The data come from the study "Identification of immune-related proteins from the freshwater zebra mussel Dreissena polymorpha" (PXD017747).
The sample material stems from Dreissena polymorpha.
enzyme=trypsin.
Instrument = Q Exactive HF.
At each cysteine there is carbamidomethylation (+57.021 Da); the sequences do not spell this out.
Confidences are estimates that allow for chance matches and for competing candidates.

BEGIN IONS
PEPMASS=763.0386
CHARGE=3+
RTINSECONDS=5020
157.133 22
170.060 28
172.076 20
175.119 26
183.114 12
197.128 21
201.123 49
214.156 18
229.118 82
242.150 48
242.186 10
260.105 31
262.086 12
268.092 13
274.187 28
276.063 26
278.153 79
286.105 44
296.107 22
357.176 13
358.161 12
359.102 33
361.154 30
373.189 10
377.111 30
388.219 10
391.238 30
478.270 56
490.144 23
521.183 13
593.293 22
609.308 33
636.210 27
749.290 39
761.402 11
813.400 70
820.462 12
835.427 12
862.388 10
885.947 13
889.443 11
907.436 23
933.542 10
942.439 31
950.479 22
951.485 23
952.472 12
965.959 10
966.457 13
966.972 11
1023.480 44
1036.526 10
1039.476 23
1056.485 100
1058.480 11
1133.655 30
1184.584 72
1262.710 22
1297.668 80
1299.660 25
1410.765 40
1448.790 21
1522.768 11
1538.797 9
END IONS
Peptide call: GAIDCTMQILKNEGFMSLMK (confident, 99%)
Precursor error: +2.6 ppm | Backbone bonds with an ion: 15 of 19 | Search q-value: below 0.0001 | Taxon: Dreissena polymorpha
Annotated peaks: {"internal SL-H2O": 183.114, "internal SL": 201.123, "a3": 214.156, "internal ID": 229.118, "b3": 242.150, "internal LK": 242.186, "internal MQ": 260.105, "internal CT": 262.086, "internal DC": 276.063, "y2": 278.153, "b4": 357.176, "internal DCT-H2O": 359.102, "internal TMQ": 361.154, "internal MQI": 373.189, "internal DCT": 377.111, "y3": 391.238, "y4": 478.270, "internal CTMQ": 521.183, "y5": 609.308, "b7": 749.290, "y13-NH3++": 761.402, "y7": 813.400, "y14++": 835.427, "y15++": 885.947, "y8": 942.439, "y16++": 965.959, "y16++ iso1": 966.457, "y17++": 1023.480, "y9-NH3": 1039.476, "y9": 1056.485, "y10": 1184.584, "y11": 1297.668, "y12": 1410.765, "y13": 1538.797}